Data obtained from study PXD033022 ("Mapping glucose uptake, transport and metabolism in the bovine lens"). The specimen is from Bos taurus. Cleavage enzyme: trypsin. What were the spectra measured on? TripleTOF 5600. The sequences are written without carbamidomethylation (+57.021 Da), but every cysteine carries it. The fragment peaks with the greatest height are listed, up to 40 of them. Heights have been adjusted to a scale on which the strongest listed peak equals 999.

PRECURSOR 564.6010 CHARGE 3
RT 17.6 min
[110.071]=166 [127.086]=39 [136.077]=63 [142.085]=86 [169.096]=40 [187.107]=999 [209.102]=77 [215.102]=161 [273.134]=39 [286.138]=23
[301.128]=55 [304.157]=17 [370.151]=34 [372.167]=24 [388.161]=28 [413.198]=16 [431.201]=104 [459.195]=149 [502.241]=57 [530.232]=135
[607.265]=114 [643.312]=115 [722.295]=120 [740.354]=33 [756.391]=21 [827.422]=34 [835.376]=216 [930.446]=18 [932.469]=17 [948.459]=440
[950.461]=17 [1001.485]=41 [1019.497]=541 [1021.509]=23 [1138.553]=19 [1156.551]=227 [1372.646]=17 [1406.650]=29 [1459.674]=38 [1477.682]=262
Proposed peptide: DVASYHALLDREESS (0.99)
Mods: none
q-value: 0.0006
Source protein: Phakinin (BFSP2, Q28177)
Order not fixed by the main ion series: D1-V2, S4-Y5, R11-S15
Fragment matches:
607.27	y5
722.30	y6
835.38	y7
948.46	y8
1019.50	y9
1156.55	y10
1406.65	y12
1477.68	y13
215.10	b2
286.14	b3
930.45	y8-H2O
1001.49	y9-H2O
1138.55	y10-H2O
1459.67	y13-H2O
187.11	a2
209.10	int(HA)
273.13	int(YH-CO)
301.13	int(YH)
370.15	int(SYH-H2O)
372.17	int(YHA)
388.16	int(SYH)
459.20	int(ASYH)
110.07	Imm-H
136.08	Imm-Y